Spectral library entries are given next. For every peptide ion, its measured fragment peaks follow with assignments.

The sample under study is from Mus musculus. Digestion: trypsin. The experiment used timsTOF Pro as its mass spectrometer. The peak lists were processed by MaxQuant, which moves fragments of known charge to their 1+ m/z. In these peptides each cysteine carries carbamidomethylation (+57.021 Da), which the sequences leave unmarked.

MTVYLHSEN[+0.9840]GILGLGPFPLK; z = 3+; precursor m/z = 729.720
233.089 | 3
278.116 | 3
357.250 | 16 = y3+
372.150 | 2
414.210 | 3 = int. YLH
430.197 | 2
471.794 | 4
495.222 | 4 = b4+
504.319 | 3 = y4+
513.284 | 3 = int. VYLH
546.756 | 2
565.254 | 3
567.277 | 2
568.257 | 3
570.772 | 3
585.333 | 4
600.804 | 4
601.365 | 17 = y5+
609.799 | 5
614.333 | 6
623.795 | 5 = b11++
639.270 | 5
648.823 | 3
658.390 | 74 = y6+
680.861 | 2
683.391 | 4
688.924 | 3
698.586 | 3
714.375 | 4
725.066 | 3
745.363 | 5 = b6+
752.357 | 3
771.476 | 26 = y7+
787.404 | 2
795.484 | 3
811.983 | 3
828.496 | 100 = y8+
847.974 | 9
897.746 | 3
901.409 | 6
915.417 | 3
929.511 | 6
941.580 | 51 = y9+
944.433 | 5
961.443 | 11 = b8+
970.029 | 3
974.453 | 3
1014.480 | 3
1028.496 | 2
1054.664 | 5 = y10+
1133.495 | 31 = b10+
1227.715 | 3
1230.595 | 4
1246.575 | 23 = b11+
1342.642 | 2 = b12-NH3+
1359.644 | 3 = b12+
1442.810 | 4
1460.229 | 4
1580.842 | 14
1692.912 | 3 = y16+
1837.993 | 3 = y17-H2O+
1955.062 | 58 = y18+
2056.108 | 27 = y19+
2187.986 | 4
Probability: 0.95